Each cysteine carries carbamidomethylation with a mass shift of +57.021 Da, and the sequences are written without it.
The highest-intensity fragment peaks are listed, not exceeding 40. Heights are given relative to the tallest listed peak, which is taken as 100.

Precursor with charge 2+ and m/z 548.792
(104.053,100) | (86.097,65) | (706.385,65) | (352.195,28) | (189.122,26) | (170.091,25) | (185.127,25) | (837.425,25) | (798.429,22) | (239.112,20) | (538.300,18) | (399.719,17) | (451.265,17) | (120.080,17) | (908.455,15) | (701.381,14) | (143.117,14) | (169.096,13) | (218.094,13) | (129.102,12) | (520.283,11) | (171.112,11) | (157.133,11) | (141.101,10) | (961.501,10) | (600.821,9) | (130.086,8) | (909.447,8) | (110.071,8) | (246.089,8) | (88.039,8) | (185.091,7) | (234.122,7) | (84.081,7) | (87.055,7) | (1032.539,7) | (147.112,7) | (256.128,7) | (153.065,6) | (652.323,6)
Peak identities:
189.122	y2
239.112	b2
352.195	b3
451.265	b4
538.300	b5
706.385	b7
837.425	b8
908.455	b9
171.112	y2-H2O
520.283	b5-H2O
141.101	int(PA-CO)
169.096	int(PA)
185.091	int(SP)
256.128	int(SPA)
86.097	immonium L/I
104.053	immonium M
110.071	immonium H
What it could be:
* THLVSPAMAVA, near certain, 99%
Mods: none | Formula: C48H81N13O14S | Cleavages seen: 7 of 10 | Observed mass: 1095.569 Da | Termini: one end was not made by the enzyme | Order not shown by the fragments: T1-H2, P6-A7, V10-A11

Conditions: The sample analysed here came from Nitrospira moscoviensis. Sample details: run type: fraction series; strain: M-1; genome: NZ_CP011801.1; material: cells; medium: NOB mineral salts medium with nitrite; setting: membrane bioreactor, steady state; extract: soluble protein fraction, high pH reversed-phase fractionated; fraction: high pH fraction 5. The protease used was trypsin. The instrument in this experiment was Q Exactive.